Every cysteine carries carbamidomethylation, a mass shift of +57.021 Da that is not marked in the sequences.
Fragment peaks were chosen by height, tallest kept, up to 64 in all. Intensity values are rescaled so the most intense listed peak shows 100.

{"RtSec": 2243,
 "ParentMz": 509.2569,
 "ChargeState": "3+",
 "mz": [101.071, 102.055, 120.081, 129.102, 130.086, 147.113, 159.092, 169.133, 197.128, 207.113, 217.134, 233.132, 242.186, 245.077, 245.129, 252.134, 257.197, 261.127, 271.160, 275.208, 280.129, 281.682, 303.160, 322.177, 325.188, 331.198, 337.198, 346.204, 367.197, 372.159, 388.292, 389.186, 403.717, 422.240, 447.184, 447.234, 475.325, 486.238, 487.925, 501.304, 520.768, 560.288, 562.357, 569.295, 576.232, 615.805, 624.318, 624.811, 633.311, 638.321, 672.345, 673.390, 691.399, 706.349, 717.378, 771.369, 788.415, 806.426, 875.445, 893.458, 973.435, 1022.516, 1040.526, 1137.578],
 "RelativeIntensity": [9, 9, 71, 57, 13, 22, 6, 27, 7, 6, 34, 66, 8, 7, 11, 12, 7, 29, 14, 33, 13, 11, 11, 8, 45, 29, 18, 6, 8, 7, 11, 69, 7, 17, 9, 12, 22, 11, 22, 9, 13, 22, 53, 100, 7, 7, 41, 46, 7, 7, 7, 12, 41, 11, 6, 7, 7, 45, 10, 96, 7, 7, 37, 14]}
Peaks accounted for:
y1 +K: 147.11
y2 +K: 275.21
y3 +I: 388.29
y4 +S: 475.33
y5 +S: 562.36
y5^2: 281.68
y6 +E: 691.40
y6^2: 346.20
y7 +D: 806.43
y7^2: 403.72
y8 +S: 893.46
y8^2: 447.23
y9 +F: 1040.53
y9^2: 520.77
y10 +P: 1137.58
y10^2: 569.30
b2 +M(+15.99)L: 261.13
b3 +Q: 389.19
b4 +P: 486.24
b5 +F: 633.31
y1-18: 129.10
y1-17: 130.09
y2-18: 257.20
y6-18: 673.39
y6-18^2: 337.20
y7-18: 788.42
y8-18: 875.45
y9-18: 1022.52
y10-18^2: 560.29
y11-18^2: 624.32
y11-17^2: 624.81
b2-64: 197.13
b3-64: 325.19
b3-17: 372.16
b4-64: 422.24
b7-64: 771.37
a2: 233.13
precursor-64^3: 487.93
internal-PF-28: 217.13
internal-IK: 242.19
internal-DE: 245.08
internal-PF: 245.13
internal-PFSDE: 576.23
immonium Q: 101.07
immonium E: 102.06
immonium F: 120.08
ID: M(+15.99)LQPFSDESSIKK, 0.99
Elemental formula: C66H108N16O23S; Matched intensity: 86%; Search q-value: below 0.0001; Protein: Protein kinase domain-containing protein (KIW84_041996, A0A9D4XA35); Protein's organism: Pisum sativum

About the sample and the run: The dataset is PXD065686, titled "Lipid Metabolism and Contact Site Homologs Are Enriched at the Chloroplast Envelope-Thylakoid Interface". Taxon: Lathyrus oleraceus. The enzyme used for digestion was trypsin. MS instrument: Orbitrap Eclipse.